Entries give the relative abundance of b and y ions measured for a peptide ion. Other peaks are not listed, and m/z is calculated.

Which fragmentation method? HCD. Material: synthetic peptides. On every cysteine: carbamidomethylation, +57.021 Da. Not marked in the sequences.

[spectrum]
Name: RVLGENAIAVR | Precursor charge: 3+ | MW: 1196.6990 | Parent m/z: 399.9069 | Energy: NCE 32
(175.119, 26%) (y_1)
(229.658, 2%) (y_4^2)
(256.177, 7%) (b_2)
(274.187, 10%) (y_2)
(278.166, 2%) (b_5^2)
(335.188, 1%) (b_6^2)
(345.224, 100%) (y_3)
(369.261, 23%) (b_3)
(370.706, 4%) (b_7^2)
(426.282, 22%) (b_4)
(458.309, 50%) (y_4)
(529.346, 15%) (y_5)
(555.325, 39%) (b_5)
(643.389, 6%) (y_6)
(669.368, 50%) (b_6)
(740.405, 25%) (b_7)

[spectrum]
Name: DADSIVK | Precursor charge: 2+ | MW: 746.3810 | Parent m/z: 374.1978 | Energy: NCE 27
(147.113, 27%) (y_1)
(187.071, 34%) (b_2)
(246.181, 33%) (y_2)
(302.098, 5%) (b_3)
(316.684, 2%) (y_6^2)
(359.265, 7%) (y_3)
(389.130, 4%) (b_4)
(446.297, 32%) (y_4)
(502.214, 1%) (b_5)
(561.324, 100%) (y_5)
(632.361, 12%) (y_6)

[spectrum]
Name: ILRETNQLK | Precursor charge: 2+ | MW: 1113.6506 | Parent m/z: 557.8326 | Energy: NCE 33
(147.113, 44%) (y_1)
(227.175, 5%) (b_2)
(260.197, 21%) (y_2)
(307.187, 1%) (b_5^2)
(364.208, 14%) (b_6^2)
(383.277, 6%) (b_3)
(388.255, 2%) (y_3)
(428.238, 21%) (b_7^2)
(444.749, 2%) (y_7^2)
(484.780, 1%) (b_8^2)
(501.291, 6%) (y_8^2)
(502.298, 3%) (y_4)
(512.319, 5%) (b_4)
(603.346, 2%) (y_5)
(613.367, 9%) (b_5)
(727.410, 53%) (b_6)
(732.389, 5%) (y_6)
(855.468, 100%) (b_7)
(888.490, 5%) (y_7)
(968.552, 33%) (b_8)
(1001.574, 4%) (y_8)

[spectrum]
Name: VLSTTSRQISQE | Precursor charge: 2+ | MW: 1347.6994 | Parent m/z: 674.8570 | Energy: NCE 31
(148.060, 11%) (y_1)
(213.160, 48%) (b_2)
(276.119, 10%) (y_2)
(300.192, 8%) (b_3)
(363.151, 8%) (y_3)
(525.265, 5%) (y_9^2)
(537.301, 2%) (b_10^2)
(745.420, 4%) (b_7)
(760.395, 7%) (y_6)
(847.427, 26%) (y_7)
(873.479, 11%) (b_8)
(948.474, 21%) (y_8)
(986.563, 23%) (b_9)
(1049.522, 26%) (y_9)
(1073.595, 16%) (b_10)
(1136.554, 100%) (y_10)
(1201.654, 4%) (b_11)
(1249.638, 6%) (y_11)